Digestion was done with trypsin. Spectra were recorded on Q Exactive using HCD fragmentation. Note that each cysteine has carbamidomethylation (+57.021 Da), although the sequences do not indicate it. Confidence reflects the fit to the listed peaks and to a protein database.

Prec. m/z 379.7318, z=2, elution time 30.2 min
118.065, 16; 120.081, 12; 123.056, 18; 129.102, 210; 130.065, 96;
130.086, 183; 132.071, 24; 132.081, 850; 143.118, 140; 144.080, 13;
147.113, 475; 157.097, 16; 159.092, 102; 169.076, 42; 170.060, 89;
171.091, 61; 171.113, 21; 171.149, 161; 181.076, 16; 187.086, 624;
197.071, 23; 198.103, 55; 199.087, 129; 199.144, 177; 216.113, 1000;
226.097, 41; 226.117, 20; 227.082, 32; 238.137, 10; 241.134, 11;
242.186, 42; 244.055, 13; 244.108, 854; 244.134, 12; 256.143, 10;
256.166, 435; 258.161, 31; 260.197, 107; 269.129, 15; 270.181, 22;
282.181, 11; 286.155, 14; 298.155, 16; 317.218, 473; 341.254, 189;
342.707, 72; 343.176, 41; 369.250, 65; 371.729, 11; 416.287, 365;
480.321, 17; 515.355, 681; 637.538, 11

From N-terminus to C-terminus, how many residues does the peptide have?
Length: 7 residues.

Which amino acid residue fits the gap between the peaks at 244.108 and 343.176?
With a residue mass of 99.068, valine (V) matches the gap of 99.068.

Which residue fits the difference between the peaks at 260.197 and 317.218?
Here the gap is 57.021, a match for glycine (G) with its residue mass of 57.021.

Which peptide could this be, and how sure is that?
- GWVVGIK, 0.99

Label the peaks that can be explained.
216.113 a2, 244.108 b2, 515.355 y5, 147.113 y1, 317.218 y3, 256.166 int VVG, 416.287 y4, 129.102 y1-H2O, 130.086 y1-NH3, 199.144 int VV, 171.149 int VV-CO, 143.118 int GI-CO, 260.197 y2, 159.092 W immonium, 342.707 y6-NH3++, 369.250 int VVGI, 242.186 y2-H2O, 343.176 b3, 226.097 b2-H2O, 258.161 int WV-CO, 270.181 int VGI, 171.113 int GI, 157.097 int VG, 286.155 int WV

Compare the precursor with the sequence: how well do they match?
m/z calculated: 379.7316. Resulting error: +0.5 ppm.